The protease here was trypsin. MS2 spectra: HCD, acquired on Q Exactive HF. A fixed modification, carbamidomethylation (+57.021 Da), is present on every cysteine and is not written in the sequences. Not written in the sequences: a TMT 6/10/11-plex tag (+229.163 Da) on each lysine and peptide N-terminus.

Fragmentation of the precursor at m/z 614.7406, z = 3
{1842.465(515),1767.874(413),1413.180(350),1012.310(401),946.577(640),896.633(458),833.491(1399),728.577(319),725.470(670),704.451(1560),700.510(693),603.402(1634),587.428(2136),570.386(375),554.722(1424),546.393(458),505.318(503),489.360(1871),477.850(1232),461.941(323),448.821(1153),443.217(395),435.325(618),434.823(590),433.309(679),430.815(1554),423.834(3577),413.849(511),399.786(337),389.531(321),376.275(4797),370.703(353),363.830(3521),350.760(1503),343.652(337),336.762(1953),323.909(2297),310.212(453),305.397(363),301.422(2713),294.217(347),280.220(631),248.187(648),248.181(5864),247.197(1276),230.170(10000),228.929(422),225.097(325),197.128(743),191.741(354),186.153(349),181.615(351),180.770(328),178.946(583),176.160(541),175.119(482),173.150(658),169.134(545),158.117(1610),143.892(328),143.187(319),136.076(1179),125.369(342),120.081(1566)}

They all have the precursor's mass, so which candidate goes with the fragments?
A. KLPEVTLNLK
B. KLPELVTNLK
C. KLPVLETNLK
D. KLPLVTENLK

Candidate C, KLPVLETNLK. The b and y ion matches total 7 for A, 8 for B, 12 for C and 8 for D.

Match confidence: almost certain, 99%
Fragment annotation: tag ion (230.170), b1(2+) (294.217), int LPV (310.212), b2(2+) (350.760), y1 (376.275), b4(2+) (448.821), y2 (489.360), b1 (587.428), y3 (603.402), b2 (700.510), y4 (704.451), y5 (833.491), b4 (896.633), y6 (946.577)